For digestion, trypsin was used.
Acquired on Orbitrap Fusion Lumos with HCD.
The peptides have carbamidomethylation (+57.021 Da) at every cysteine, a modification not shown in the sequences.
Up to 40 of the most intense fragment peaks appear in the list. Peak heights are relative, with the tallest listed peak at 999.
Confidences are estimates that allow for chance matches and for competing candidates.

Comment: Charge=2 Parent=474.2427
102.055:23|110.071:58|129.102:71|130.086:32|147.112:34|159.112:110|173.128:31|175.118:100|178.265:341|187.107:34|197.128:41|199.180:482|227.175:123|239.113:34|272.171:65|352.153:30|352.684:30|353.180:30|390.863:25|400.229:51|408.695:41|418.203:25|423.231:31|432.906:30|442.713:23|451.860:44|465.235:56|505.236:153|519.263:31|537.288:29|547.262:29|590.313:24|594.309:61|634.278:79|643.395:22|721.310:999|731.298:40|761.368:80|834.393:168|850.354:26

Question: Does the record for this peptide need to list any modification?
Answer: No, nothing to report.

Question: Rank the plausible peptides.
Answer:
* LLSESNER (prob. 0.99)

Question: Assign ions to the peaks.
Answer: Imm-E (102.055), y1+ (175.118), a2+ (199.180), b2+ (227.175), y6-H2O++ (352.153), y7-H2O++ (408.695), y3+ (418.203), parent-H2O++ (465.235), y4+ (505.236), y5+ (634.278), y6+ (721.310), y7+ (834.393)

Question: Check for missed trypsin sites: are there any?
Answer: No missed sites.

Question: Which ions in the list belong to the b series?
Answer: b2.